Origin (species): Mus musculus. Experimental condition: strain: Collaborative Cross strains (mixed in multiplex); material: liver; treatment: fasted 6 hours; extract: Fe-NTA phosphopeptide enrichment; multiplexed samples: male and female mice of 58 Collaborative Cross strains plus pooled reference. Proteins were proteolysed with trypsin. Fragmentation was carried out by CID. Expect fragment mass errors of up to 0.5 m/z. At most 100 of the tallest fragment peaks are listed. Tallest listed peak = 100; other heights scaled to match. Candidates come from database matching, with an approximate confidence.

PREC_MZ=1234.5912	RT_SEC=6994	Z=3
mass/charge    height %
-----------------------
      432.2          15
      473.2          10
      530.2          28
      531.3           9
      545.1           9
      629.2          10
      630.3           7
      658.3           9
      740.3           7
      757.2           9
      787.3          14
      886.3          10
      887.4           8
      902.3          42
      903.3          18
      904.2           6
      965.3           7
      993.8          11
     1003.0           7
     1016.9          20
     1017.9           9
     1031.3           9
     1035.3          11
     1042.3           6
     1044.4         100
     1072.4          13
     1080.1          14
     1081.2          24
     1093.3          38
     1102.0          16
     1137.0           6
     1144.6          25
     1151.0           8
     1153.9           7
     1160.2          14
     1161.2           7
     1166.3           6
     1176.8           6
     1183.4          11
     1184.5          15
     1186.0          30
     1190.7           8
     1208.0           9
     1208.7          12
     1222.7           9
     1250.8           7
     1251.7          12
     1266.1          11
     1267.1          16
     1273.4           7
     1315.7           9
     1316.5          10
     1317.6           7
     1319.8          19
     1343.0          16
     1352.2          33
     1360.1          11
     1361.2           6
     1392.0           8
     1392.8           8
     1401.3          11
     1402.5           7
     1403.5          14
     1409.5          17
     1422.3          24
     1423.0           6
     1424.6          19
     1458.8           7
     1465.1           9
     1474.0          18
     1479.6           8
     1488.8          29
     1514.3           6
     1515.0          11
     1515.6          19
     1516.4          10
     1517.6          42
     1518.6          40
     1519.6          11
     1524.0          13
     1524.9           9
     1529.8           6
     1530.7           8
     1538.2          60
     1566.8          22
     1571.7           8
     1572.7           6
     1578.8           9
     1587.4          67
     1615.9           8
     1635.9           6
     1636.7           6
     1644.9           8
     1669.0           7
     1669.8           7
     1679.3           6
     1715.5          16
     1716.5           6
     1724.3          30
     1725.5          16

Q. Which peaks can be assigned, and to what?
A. 432.2 (b_2); 473.2 (y_2); 530.2 (y_3); 531.3 (y_3 13C); 545.1 (b_3); 629.2 (y_4); 658.3 (b_4); 740.3 (y_5-17); 757.2 (y_5); 787.3 (b_5); 886.3 (y_6); 902.3 (b_6); 903.3 (b_6 13C); 1016.9 (b_14^2+); 1031.3 (b_7); 1042.3 (y_14^2+); 1044.4 (y_15-98^2+); 1072.4 (y_7); 1080.1 (b_16-98^2+); 1093.3 (y_15^2+); 1144.6 (b_17-98^2+); 1166.3 (y_17-98^2+); 1184.5 (y_8-17 or b_17-18^2+); 1222.7 (y_18-98^2+); 1273.4 (b_9); 1315.7 (b_19^2+); 1316.5 (y_9); 1317.6 (y_9 13C); 1517.6 (b_11); 1518.6 (b_11 13C); 1571.7 (y_12-98); 1572.7 (y_12-98 13C); 1635.9 (y_24^2+)

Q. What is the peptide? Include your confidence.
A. (tmt)-SDLIEDEELEDTGK(tmt)GS(ph)EDEWEQVGPK(tmt), firm, 99%

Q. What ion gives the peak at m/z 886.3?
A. The signal at m/z 886.3 is annotated y_6: the last 6 residues (EQVGPK), charge 1+.